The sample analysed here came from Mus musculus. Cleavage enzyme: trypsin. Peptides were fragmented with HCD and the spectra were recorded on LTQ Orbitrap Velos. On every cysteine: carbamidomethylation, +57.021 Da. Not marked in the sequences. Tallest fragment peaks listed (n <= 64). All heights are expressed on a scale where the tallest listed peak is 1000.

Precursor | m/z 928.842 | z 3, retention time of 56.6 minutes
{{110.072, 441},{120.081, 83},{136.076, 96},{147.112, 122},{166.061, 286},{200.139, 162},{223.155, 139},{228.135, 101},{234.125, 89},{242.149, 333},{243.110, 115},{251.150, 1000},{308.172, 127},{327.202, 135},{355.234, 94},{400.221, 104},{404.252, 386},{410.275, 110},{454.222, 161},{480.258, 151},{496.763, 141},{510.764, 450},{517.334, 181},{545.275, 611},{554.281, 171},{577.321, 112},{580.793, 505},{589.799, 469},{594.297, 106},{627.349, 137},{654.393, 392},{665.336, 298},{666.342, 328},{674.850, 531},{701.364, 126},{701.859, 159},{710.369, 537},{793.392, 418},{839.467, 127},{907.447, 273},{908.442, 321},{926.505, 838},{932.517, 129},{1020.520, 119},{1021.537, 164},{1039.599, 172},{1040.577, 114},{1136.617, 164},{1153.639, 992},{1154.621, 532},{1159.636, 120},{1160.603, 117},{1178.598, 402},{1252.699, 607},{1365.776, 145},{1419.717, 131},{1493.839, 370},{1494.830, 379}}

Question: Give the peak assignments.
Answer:
110.072,imm H
147.112,y1+
200.139,NL-CO internal
223.155,a2+
228.135,NL internal
242.149,ALG internal
243.110,QN internal
251.150,b2+
308.172,b3+
327.202,LVN internal
355.234,LGAL internal
404.252,y4+
454.222,b10++
480.258,b5+
510.764,b11++
517.334,y5+
545.275,b12-H2O++
554.281,b12++
577.321,y11++
580.793,b13-H2O++
589.799,b13++
594.297,b7+
654.393,y6+
665.336,b8+
666.342,b15-NH3++
674.850,b15++
701.364,b16-H2O++
701.859,b16-NH3++
710.369,b16++
793.392,b9+
839.467,y8+
907.447,b10+
926.505,y9+
1020.520,b11+
1021.537,b22-H2O++
1039.599,y10+
1136.617,y11-NH3+
1153.639,y11+
1178.598,b13+
1252.699,y12+
1365.776,y13+
1419.717,b16+
1493.839,y15+
1494.830,y15+ isotope

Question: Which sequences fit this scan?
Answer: LHGTAGGAQNLSALGALVNLSNAHLGSIK
Probability: 0.99

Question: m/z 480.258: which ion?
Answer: m/z 480.258 is assigned as b5+, that is, the first 5 residues (LHGTA), charge 1+.

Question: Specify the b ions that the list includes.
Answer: b2, b3, b5, b7, b8, b9, b10, b11, b12, b13, b15 and b16.

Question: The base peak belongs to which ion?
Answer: The peak at m/z 251.150 is the ion b2+, which here means the first 2 residues (LH), charge 1+.